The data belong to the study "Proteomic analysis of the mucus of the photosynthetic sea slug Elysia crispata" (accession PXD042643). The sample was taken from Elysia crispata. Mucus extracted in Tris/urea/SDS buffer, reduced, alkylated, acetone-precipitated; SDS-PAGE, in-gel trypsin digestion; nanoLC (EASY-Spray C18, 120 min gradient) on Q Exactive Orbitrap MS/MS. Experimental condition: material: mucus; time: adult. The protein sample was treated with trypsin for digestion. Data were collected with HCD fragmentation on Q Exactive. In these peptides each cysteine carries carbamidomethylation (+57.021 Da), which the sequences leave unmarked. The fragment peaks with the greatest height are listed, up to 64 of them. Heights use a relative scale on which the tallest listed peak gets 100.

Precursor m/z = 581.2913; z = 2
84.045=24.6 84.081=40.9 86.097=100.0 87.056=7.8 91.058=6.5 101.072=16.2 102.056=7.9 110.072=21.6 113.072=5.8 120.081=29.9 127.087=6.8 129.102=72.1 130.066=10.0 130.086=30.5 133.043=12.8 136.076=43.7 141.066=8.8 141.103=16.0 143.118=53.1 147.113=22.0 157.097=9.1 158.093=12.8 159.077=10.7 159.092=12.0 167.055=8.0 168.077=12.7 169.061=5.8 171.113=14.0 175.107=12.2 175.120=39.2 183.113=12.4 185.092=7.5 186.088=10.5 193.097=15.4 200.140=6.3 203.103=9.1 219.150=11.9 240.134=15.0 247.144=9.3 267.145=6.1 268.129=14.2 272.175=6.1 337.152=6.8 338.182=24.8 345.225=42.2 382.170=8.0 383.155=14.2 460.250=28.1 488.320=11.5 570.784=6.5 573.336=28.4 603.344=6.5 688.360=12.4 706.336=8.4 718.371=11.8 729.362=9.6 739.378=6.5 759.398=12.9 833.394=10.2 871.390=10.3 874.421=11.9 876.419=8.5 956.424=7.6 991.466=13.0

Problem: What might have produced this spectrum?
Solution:
#1 GLGTDDDTLVR 99%

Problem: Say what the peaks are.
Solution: 86.097 -> L/I immonium; 143.118 -> a2; 158.093 -> y1-NH3; 171.113 -> b2; 175.120 -> y1; 200.140 -> a3; 488.320 -> y4; 603.344 -> y5; 718.371 -> y6; 833.394 -> y7; 991.466 -> y9

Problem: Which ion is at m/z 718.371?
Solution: Assignment for m/z 718.371: y6, i.e. the last 6 residues (DDTLVR), charge 1+.

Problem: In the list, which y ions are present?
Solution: y1, y4, y5, y6, y7 and y9.

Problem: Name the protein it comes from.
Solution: Annexin (RRG08_053454, A0AAE0XNG8), residues 1100 to 1110; number of other genes with the same peptide: 1.